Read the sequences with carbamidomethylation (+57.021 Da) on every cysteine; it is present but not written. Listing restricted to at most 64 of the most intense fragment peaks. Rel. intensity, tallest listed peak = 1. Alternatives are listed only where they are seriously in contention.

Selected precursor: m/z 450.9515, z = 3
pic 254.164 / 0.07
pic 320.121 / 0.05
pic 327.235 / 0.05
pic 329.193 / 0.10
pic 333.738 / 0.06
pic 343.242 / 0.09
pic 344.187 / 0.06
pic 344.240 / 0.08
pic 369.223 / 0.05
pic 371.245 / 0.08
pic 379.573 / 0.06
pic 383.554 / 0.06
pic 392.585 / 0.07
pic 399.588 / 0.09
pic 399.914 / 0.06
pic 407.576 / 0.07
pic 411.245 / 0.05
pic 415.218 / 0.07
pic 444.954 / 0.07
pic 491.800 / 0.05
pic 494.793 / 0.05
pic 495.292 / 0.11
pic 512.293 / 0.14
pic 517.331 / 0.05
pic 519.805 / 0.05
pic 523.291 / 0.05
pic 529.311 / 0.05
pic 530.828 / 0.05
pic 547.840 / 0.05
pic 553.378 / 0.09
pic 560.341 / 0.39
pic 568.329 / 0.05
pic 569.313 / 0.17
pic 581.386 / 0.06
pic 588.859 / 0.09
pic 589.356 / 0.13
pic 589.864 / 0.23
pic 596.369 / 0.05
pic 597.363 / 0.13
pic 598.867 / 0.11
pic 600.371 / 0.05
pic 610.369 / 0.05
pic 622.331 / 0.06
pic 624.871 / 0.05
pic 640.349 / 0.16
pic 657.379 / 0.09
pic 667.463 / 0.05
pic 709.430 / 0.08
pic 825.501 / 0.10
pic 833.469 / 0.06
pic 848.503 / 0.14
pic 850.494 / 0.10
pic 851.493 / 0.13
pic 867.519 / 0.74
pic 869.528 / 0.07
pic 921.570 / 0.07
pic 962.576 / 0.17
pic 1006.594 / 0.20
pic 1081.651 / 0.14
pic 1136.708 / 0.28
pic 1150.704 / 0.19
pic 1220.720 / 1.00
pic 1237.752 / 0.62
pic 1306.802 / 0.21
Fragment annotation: 529.311 = y4 | 657.379 = y6 | 329.193 = y6++ | 867.519 = y8 | 1136.708 = y10 | 379.573 = y10+++ | 1237.752 = y11 | 581.386 = b5 | 588.859 = b11++ | 254.164 = y2-H2O | 411.245 = y3-NH3 | 512.293 = y4-NH3 | 568.329 = y5-H2O | 569.313 = y5-NH3 | 640.349 = y6-NH3 | 850.494 = y8-NH3 | 1006.594 = y9-NH3 | 560.341 = y10-NH3++ | 1220.720 = y11-NH3 | 610.369 = y11-H2O++ | 444.954 = precursor-H2O+++ | 589.356 = b11++ isotope
First choice: ITIRPIAGTRPR, probability 0.99
Modified residues: none | Formula: C59H107N21O15 | Monoisotopic mass: 1349.8256 Da | Precursor mass error: +5.3 ppm | Cleavages seen: 7 of 11 | Protein match: Anthranilate synthase component 1 (trpE, A0A0H3C9J6) | Protein's organism: Caulobacter vibrioides

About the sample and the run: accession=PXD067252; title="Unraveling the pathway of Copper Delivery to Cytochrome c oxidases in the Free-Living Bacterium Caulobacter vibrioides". The sample derives from Caulobacter vibrioides NA1000. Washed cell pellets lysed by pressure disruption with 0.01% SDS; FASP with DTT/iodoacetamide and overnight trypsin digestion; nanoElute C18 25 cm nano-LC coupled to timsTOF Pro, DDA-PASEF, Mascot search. Enzyme used for proteolysis: trypsin. Instrument used: timsTOF Pro.